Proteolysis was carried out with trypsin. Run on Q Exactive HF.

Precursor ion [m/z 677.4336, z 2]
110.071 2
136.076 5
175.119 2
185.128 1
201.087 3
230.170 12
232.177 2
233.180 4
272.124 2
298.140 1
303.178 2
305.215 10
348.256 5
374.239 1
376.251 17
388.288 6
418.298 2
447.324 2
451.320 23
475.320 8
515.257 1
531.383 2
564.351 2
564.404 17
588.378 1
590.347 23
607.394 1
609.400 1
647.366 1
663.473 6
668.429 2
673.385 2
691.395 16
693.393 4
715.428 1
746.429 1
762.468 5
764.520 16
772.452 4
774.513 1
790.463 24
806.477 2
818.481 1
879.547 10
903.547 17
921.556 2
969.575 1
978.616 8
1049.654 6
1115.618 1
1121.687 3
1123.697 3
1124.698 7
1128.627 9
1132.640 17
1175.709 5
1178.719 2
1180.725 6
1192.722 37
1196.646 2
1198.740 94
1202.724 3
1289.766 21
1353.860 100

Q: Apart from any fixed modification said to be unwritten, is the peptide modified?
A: Yes; a TMTpro tag on the N-terminus and a TMTpro tag on K7.

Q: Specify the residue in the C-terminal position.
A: Lysine, i.e. K.

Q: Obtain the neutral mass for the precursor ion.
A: With 1.00728 as the proton mass, (m/z − 1.00728) × 2 = 1352.853 Da.

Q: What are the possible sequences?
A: (+304.21)-AVDTVLK(+304.21) [secure]

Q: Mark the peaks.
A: 451.32: y1 +K(+304.21), 564.40: y2 +L, 663.47: y3 +V, 764.52: y4 +T, 879.55: y5 +D, 978.62: y6 +V, 376.25: b1 +(+304.21)-A, 475.32: b2 +V, 590.35: b3 +D, 691.40: b4 +T, 790.46: b5 +V, 903.55: b6 +L, 673.39: b4-H2O, 772.45: b5-H2O, 348.26: a1, 447.32: a2, 762.47: a5, 668.43: p-H2O(2+), 1353.86: p, 305.22: cleaved tag

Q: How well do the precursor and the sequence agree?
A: Theoretical m/z 677.4335; mass error +0.1 ppm.